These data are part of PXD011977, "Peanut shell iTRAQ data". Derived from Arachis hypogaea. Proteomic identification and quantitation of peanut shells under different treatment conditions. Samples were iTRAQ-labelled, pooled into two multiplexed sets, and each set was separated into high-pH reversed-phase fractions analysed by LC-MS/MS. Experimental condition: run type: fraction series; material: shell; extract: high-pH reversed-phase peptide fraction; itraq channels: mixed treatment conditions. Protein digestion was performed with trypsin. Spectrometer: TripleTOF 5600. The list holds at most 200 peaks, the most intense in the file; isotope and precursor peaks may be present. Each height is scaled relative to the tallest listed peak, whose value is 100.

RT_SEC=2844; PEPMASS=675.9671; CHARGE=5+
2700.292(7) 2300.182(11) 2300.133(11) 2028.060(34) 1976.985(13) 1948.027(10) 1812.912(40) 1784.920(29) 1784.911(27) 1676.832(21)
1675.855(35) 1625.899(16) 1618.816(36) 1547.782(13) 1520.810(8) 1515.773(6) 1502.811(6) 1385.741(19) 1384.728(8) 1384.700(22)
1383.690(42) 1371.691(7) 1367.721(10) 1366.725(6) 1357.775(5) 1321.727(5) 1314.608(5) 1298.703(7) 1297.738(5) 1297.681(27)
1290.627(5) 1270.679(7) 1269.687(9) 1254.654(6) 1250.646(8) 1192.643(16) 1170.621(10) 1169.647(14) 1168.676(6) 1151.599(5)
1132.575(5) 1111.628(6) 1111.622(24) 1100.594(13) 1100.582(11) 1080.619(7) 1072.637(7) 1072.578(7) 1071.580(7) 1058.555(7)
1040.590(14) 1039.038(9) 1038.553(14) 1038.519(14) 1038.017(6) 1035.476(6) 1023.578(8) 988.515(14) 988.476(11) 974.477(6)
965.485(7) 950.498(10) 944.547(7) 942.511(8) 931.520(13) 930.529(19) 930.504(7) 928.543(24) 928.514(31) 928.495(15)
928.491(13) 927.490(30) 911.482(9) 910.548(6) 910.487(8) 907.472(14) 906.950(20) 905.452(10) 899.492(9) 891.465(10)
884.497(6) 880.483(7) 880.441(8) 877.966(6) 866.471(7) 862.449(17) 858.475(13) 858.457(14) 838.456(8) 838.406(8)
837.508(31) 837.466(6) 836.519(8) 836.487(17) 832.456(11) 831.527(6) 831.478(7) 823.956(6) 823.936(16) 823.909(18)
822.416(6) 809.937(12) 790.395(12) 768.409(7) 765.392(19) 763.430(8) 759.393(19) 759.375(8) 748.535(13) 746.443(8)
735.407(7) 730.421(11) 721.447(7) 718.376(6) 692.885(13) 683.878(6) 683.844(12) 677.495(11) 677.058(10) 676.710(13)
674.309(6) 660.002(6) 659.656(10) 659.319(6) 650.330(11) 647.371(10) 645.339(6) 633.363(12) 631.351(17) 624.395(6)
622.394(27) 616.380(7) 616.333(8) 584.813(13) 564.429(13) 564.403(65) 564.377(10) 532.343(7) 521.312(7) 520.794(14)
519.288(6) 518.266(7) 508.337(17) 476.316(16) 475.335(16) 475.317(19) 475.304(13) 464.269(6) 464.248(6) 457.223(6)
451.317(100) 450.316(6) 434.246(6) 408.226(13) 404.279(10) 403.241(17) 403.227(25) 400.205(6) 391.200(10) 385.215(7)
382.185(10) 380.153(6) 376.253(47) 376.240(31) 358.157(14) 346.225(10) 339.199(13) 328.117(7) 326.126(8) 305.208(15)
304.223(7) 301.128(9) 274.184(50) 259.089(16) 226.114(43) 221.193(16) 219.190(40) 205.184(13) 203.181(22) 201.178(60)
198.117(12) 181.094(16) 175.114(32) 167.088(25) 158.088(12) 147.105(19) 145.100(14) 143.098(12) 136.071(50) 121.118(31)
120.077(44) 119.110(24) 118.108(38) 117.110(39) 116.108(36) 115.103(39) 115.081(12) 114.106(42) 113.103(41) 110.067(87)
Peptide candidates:
- (+304.21)-GRDFFIAGESYAGHYVPQLSQAILK(+304.21) (confidence 99%)
PTMs: an iTRAQ 8-plex tag on the N-terminus and an iTRAQ 8-plex tag on K25
Chemical formula: C142[13C]14H239N39[15N]2O42
Calculated mass: 3374.8237 Da
Error: -7.3 ppm
Backbone bonds with an ion: 18 of 24
Measured neutral mass: 3374.799 Da
Residues the ladder does not order: G1-D3, G8-E9, P17-Q18, L19-S20, A22-I23
Peak assignments: 451.317 -> y1+, 564.403 -> y2+, 114.106 -> tag reporter, 113.103 -> tag reporter, 1812.912 -> b14+, 117.110 -> tag reporter, 115.103 -> tag reporter, 118.108 -> tag reporter, 116.108 -> tag reporter, 1618.816 -> b12+, 1675.855 -> b13+, 121.118 -> tag reporter, 927.490 -> b5+, 1784.911 -> a14+, 1297.681 -> b9+, 119.110 -> tag reporter, 1111.622 -> b7+, 906.950 -> b14++, 765.392 -> b11-H2O++, 928.495 -> b5+ iso1, 520.794 -> b6++, 1040.590 -> b6+, 1038.519 -> b16++ iso1, 408.226 -> int. FFI, 928.491 -> b5+ iso1, 748.535 -> y4+, 1547.782 -> b11+, 633.363 -> b3+, 988.476 -> b15++, 2300.133 -> b18+, 659.656 -> b15+++ iso1, 1367.721 -> b10-H2O+ iso1, 1269.687 -> a9+, 910.487 -> b5-NH3+, 1384.728 -> b10+, 1250.646 -> b20++, 616.333 -> b3-NH3+, 1298.703 -> y21++, 1270.679 -> a9+ iso1, 1038.017 -> b16++, 659.319 -> b15+++, 1366.725 -> b10-H2O+, 464.248 -> b5++, 1151.599 -> b8-NH3+